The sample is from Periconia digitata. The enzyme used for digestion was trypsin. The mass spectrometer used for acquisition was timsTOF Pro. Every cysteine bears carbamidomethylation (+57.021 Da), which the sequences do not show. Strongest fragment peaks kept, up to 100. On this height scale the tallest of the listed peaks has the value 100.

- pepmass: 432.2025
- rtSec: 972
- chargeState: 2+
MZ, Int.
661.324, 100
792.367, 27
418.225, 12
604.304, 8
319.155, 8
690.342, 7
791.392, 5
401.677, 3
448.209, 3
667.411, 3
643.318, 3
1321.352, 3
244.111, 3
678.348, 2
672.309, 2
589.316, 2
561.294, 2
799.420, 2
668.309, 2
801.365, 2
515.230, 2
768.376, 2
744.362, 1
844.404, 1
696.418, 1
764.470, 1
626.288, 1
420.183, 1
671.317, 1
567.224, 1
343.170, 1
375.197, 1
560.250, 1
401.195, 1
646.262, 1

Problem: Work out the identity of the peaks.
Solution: y(3) +GDK = 319.155, y(4) +V = 418.225, y(5) +W = 604.304, y(6) +G = 661.324, y(7) +M = 792.367, y(4)-NH3 = 401.195, y(6)-H2O = 643.318

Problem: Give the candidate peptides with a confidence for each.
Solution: AMGWVGDK 99%

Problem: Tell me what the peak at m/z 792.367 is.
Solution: At m/z 792.367 the ion is y(7), which denotes the last 7 residues (MGWVGDK), charge 1+.

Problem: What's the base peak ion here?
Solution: mz=661.324; ion=y(6); description=the last 6 residues (GWVGDK), charge 1+